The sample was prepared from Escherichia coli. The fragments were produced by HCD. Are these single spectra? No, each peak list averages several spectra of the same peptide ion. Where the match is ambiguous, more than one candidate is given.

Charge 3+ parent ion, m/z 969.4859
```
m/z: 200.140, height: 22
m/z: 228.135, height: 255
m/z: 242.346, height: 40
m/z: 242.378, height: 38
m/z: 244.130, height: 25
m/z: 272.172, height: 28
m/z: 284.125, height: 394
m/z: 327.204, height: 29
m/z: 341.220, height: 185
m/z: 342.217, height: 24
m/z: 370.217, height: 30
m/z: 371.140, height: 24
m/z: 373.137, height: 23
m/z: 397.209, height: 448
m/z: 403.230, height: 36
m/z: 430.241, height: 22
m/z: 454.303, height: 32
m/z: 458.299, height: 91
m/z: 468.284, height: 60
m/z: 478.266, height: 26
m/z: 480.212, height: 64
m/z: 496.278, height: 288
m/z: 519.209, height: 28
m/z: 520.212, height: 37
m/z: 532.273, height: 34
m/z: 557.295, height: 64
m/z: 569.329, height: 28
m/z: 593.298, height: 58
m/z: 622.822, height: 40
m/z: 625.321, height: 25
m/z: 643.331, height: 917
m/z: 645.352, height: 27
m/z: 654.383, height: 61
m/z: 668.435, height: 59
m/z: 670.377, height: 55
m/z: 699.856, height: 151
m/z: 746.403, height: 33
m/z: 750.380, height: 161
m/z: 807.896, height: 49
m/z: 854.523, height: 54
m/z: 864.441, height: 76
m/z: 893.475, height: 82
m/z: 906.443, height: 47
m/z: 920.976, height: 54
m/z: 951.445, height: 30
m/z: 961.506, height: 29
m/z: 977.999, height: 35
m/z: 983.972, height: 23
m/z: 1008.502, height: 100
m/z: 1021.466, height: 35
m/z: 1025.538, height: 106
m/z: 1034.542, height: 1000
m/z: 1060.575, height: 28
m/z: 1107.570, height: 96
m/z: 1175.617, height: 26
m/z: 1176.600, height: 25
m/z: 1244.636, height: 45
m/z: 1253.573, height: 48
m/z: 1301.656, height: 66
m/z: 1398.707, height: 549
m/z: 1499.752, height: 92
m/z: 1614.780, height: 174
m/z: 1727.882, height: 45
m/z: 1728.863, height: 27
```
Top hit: [Formyl]-QYEPHRINIIDTPGHVDFTIEVER, probability 99%
Mods: formylation on the N-terminus | Formula: C129H196N36O41 | Calculated monoisotopic mass: 2905.4359 Da | Backbone bonds with an ion: 16 of 23 | Protein: Elongation factor G (fusA, P0A6M8) | Organism: Escherichia coli | Residues the ladder does not order: Q1-R6, V22-R24
Interpreted peaks: [(200.140, "internal IN-CO"), (228.135, "internal IN"), (341.220, "internal INI"), (342.217, "internal INI M+1"), (403.230, "y3"), (454.303, "internal INII"), (532.273, "y4"), (622.822, "y10²⁺"), (645.352, "y5"), (699.856, "y12²⁺"), (746.403, "y6"), (750.380, "y13²⁺"), (807.896, "y14²⁺"), (864.441, "y15²⁺"), (893.475, "y7"), (920.976, "y16²⁺"), (977.999, "y17²⁺"), (1008.502, "y8"), (1025.538, "y18-H2O²⁺"), (1034.542, "y18²⁺"), (1107.570, "y9"), (1244.636, "y10"), (1301.656, "y11"), (1398.707, "y12"), (1499.752, "y13"), (1614.780, "y14")]